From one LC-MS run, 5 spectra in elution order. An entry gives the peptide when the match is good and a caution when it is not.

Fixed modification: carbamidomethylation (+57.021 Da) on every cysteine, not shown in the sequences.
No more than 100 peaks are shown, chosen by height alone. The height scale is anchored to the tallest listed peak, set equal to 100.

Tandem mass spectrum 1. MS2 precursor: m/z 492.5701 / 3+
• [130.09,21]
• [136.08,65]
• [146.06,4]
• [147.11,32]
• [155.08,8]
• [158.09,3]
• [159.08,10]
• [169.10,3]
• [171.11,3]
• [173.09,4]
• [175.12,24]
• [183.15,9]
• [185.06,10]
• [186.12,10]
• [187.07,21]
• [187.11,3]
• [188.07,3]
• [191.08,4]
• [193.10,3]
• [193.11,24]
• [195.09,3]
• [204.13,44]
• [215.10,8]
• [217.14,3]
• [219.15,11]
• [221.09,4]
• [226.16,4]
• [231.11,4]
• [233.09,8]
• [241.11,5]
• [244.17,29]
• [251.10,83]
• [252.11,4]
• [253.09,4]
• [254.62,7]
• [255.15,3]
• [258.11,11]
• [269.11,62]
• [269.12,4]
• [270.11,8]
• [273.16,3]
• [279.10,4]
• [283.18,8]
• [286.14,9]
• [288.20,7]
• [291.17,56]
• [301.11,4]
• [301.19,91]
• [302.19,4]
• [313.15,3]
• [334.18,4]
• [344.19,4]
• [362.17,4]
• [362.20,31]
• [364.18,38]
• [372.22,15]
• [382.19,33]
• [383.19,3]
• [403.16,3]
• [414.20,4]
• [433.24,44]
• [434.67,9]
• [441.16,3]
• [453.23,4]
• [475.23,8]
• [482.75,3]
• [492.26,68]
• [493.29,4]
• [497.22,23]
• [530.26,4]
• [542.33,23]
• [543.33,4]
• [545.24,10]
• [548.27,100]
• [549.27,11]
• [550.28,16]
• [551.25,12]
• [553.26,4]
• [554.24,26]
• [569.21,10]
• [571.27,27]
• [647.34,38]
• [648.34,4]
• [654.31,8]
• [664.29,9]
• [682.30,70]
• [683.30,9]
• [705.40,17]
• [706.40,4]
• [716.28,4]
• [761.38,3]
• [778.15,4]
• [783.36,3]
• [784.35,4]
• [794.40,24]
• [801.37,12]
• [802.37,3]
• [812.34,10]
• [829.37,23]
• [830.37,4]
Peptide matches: no reliable match

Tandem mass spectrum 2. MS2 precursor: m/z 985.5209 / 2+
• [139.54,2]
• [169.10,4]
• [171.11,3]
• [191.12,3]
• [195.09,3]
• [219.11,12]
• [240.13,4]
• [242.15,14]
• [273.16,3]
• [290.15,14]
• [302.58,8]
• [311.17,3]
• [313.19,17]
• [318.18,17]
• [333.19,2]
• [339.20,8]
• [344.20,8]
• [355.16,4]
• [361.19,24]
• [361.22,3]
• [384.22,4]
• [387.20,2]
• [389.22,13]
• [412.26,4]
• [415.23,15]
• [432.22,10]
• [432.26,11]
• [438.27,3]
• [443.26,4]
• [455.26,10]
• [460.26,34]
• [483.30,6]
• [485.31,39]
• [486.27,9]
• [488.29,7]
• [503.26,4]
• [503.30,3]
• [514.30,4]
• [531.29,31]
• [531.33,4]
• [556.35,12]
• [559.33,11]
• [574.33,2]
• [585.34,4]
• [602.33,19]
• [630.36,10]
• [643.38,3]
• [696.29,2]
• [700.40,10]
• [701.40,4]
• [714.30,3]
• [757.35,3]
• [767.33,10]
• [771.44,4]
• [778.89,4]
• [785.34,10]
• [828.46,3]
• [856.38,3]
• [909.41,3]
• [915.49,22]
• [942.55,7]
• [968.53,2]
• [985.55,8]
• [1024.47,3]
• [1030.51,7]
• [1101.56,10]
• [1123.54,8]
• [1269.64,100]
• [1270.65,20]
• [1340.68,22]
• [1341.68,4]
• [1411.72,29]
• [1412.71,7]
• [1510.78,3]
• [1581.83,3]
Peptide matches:
  FAVAAVVAPAADSGAGSAPAAAK	outside chance, 35%
  FAVAAVAVPAADSGAGSAPAAAK	outside chance, 25%
  anything else	uncertain, 40%
Peak labels, assuming the first: a2 191.12 | b2 219.11 | b3 318.18 | a4 361.22 | b4 389.22 | a5 432.26 | b5 460.26 | a6 531.33 | b6 559.33 | y17 1411.72 | y17 M+1 1412.71 | y18 1510.78 | y19 1581.83

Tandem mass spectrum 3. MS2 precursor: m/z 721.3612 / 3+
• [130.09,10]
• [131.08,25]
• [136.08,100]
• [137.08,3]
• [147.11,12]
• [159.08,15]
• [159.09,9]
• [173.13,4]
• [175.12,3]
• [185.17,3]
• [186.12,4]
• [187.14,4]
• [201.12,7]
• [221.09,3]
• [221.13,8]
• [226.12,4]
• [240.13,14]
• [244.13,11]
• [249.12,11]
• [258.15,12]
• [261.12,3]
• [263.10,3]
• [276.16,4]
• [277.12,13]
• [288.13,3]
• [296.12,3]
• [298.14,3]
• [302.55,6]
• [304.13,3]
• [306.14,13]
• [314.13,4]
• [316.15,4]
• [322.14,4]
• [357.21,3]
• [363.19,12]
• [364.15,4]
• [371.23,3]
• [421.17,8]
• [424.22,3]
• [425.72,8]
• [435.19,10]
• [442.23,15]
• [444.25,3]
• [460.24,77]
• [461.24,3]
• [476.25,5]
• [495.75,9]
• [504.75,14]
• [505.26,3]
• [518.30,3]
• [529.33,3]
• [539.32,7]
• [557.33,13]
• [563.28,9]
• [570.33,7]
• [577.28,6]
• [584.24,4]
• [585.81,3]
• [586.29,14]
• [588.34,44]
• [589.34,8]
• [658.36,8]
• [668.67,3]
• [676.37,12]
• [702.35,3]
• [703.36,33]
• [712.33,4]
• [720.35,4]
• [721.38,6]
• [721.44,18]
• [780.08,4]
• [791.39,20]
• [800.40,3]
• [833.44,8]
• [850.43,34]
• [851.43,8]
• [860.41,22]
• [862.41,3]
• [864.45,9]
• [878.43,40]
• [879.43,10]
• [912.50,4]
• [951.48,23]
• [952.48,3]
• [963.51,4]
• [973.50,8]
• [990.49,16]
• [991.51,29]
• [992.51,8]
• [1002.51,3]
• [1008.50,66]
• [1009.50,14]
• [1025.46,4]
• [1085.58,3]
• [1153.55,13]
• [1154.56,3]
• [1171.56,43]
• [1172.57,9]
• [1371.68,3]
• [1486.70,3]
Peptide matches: not identified

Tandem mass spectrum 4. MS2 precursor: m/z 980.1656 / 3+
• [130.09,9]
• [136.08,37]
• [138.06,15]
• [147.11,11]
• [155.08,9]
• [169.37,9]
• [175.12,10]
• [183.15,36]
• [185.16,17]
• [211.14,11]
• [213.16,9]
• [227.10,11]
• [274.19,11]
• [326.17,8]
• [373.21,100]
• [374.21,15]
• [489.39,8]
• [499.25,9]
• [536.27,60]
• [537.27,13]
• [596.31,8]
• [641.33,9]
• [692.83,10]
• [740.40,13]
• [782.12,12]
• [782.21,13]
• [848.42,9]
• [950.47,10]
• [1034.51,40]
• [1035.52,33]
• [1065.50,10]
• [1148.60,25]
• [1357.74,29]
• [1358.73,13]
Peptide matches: not identified

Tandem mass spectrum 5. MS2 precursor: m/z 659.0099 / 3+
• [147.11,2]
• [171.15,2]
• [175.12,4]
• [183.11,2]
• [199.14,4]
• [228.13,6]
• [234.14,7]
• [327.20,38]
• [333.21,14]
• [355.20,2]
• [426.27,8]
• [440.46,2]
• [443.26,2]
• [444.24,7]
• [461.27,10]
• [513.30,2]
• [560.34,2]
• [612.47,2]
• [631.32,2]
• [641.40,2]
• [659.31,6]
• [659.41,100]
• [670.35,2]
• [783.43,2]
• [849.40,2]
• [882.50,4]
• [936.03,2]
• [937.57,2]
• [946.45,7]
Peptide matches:
  DRLDAVLVFPSMPEVMR	probable, 90%
Mass error: +0.6 ppm
Peak labels: y1 175.12 | y5 631.32 | b6 670.35 | b7 783.43 | y7 849.40 | b8 882.50 | y8 946.45

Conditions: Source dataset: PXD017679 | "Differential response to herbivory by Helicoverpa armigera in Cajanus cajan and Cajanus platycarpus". In terms of species, the sample is from Cajanus cajan. Leaf protein extraction, FASP digestion with trypsin, C18 stage-tip cleanup, LC-MS/MS on Q Exactive HF. Experimental condition: material: leaf. The enzyme used for digestion was trypsin. MS/MS acquired on Q Exactive HF.